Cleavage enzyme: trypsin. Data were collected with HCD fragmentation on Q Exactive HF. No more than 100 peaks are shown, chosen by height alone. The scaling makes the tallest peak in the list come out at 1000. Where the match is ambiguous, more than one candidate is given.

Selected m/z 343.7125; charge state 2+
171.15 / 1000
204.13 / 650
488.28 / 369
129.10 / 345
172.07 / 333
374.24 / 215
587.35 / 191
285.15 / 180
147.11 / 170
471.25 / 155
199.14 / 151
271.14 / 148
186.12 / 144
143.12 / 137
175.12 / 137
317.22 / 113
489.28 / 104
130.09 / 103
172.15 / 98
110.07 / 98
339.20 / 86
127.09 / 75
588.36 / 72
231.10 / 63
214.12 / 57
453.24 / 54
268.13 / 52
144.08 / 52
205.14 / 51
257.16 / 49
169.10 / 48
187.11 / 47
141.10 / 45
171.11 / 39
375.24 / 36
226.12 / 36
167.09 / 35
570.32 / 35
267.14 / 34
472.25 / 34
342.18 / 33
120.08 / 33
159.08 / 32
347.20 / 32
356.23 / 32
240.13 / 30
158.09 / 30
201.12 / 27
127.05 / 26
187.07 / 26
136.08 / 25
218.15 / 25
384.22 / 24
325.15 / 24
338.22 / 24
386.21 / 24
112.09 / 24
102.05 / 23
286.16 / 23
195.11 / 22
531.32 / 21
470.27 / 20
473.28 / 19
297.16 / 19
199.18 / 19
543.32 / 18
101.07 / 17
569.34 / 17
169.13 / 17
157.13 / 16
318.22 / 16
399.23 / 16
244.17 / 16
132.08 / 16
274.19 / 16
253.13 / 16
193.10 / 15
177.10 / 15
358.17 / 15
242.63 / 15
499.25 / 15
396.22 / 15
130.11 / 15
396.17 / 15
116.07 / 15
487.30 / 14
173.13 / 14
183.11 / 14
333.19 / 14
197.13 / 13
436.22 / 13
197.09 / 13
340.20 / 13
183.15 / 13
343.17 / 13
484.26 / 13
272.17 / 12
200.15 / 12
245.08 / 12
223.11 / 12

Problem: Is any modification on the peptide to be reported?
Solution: None to report.

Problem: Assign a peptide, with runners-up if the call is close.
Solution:
#1 VVNGLGK: very high

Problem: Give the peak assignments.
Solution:
129.10	y1-18
130.09	y1-17
130.11	y1-18+i
143.12	int. GL-28
144.08	int. NG-28
147.11	y1
171.11	int. GL
171.15	a2
172.07	int. NG
172.15	a2+i
186.12	y2-18
187.11	y2-17
199.14	b2
200.15	b2+i
204.13	y2
205.14	y2+i
214.12	int. VN
271.14	int. VNG
285.15	int. NGL
286.16	int. NGL+i
317.22	y3
318.22	y3+i
342.18	int. NGLG
356.23	y4-18
374.24	y4
375.24	y4+i
384.22	int. VNGL
471.25	y5-17
472.25	y5-17+i
488.28	y5
489.28	y5+i
570.32	y6-17
587.35	y6
588.36	y6+i

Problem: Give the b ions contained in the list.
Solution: b2.

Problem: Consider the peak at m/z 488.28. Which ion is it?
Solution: m/z 488.28 is labelled y5, which refers to the last 5 residues (NGLGK), charge 1+.